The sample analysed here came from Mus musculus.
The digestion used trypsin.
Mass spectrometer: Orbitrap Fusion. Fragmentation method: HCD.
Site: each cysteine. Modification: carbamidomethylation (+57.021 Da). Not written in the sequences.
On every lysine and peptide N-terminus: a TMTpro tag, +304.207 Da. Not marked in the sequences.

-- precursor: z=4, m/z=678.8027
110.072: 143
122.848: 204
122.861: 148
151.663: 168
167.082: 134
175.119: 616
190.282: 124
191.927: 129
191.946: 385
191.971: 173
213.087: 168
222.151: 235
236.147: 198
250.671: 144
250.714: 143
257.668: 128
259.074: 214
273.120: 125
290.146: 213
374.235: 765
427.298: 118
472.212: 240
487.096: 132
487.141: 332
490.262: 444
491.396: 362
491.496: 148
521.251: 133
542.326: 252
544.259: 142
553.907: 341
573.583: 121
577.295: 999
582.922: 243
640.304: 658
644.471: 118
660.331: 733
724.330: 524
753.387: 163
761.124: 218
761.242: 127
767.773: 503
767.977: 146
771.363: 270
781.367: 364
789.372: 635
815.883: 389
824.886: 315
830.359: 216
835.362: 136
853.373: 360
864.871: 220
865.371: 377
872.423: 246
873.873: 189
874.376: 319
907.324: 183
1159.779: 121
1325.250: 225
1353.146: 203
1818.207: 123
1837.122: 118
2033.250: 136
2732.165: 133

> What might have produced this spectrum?
S[Phospho]PALGSGHHDGSGDSLEM[Oxidation]SSLDR
Confidence in the match: very strong, 99%

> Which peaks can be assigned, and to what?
{"175.12": "y1+", "290.15": "y2+", "490.26": "y4+", "577.30": "y5+", "724.33": "y6+", "853.37": "y7+", "472.21": "b1+", "640.30": "b3+", "753.39": "b4+", "830.36": "b14++", "553.91": "b14+++", "873.87": "b15++", "582.92": "b15+++", "273.12": "y2-NH3+", "660.33": "y6-CH4SO+", "789.37": "y7-CH4SO+", "835.36": "y7-H2O+", "542.33": "b3-H3PO4+", "781.37": "b14-H3PO4++", "824.89": "b15-H3PO4++", "864.87": "b15-H2O++", "110.07": "Imm-H", "865.37": "b15-H2O++ iso1", "874.38": "b15++ iso1"}